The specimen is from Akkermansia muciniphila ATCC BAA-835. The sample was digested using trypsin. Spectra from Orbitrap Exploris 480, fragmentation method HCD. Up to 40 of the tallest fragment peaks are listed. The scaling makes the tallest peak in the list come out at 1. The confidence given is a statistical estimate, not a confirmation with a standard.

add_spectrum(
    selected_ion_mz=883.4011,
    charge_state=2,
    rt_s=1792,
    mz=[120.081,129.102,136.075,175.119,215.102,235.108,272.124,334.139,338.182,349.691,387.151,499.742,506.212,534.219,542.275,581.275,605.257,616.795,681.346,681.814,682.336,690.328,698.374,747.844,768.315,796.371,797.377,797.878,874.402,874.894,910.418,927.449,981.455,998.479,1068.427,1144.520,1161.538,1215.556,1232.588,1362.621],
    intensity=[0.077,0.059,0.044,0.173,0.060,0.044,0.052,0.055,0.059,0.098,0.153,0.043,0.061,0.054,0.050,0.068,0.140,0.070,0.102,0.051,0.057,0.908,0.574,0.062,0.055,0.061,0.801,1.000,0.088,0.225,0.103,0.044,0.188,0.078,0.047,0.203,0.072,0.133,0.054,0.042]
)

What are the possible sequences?
GDVDFAYANDFGRYR, 0.99

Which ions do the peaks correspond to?
120.081 = F immonium; 136.075 = Y immonium; 175.119 = y1; 215.102 = int. DV; 235.108 = int. AY; 272.124 = b3; 334.139 = int. DFA; 338.182 = y2; 387.151 = b4; 499.742 = y8++; 534.219 = b5; 581.275 = y9++; 605.257 = b6; 616.795 = y10++; 681.346 = y5-NH3; 681.814 = y11-NH3++; 690.328 = y11++; 698.374 = y5; 747.844 = y12++; 768.315 = b7; 796.371 = y6-NH3; 797.377 = y13++; 797.878 = y13++ isotope; 874.402 = prec-H2O++; 874.894 = prec-NH3++; 910.418 = y7-NH3; 927.449 = y7; 981.455 = y8-NH3; 998.479 = y8; 1068.427 = b10; 1144.520 = y9-NH3; 1161.538 = y9; 1215.556 = y10-NH3; 1232.588 = y10; 1362.621 = y11-NH3

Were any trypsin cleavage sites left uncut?
Total missed: 1 (after R13).

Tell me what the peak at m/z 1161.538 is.
Identity of m/z 1161.538: y9 - the last 9 residues (YANDFGRYR), charge 1+.

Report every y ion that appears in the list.
y1, y2, y5, y7, y8, y9, y10, y11, y12 and y13.